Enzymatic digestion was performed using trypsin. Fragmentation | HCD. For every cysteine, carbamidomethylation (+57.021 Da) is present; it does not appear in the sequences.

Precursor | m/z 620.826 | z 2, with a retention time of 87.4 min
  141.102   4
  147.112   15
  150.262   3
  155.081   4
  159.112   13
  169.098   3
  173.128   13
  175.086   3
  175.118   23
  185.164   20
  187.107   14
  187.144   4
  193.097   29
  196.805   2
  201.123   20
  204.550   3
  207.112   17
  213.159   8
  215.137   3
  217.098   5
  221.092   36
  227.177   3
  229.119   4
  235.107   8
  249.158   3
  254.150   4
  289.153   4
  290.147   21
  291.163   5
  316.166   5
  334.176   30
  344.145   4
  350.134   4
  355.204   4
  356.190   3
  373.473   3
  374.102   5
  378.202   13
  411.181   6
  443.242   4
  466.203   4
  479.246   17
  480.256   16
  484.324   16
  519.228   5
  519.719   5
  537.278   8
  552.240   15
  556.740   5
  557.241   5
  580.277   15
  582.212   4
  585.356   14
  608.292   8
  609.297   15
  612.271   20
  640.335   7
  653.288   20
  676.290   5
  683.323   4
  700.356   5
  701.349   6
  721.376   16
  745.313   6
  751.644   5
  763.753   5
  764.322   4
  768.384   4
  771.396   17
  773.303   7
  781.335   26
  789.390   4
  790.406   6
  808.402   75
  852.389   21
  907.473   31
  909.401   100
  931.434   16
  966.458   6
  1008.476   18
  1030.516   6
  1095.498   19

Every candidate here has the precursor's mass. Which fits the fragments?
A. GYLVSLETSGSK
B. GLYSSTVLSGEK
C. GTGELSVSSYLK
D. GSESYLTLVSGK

A, sequence GYLVSLETSGSK. b and y ions matched: 10 for A, 4 for B, 1 for C and 2 for D.

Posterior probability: 99%
Matched peaks:
808.40: y8+
221.09: b2+
907.47: y9+
334.18: b3+
193.10: a2+
479.25: y5+
721.38: y7+
147.11: y1+
378.20: y4+
608.29: y6+
790.41: y8-H2O+
316.17: b3-H2O+
291.16: y3+
Looks chimeric with: FSVGAQTFDDR [z=2] - y1+ 175.12, b2+ 235.11, y2+ 290.15, y4+ 552.24, y5+ 653.29, y7+ 852.39, y8+ 909.40, y9+ 1008.48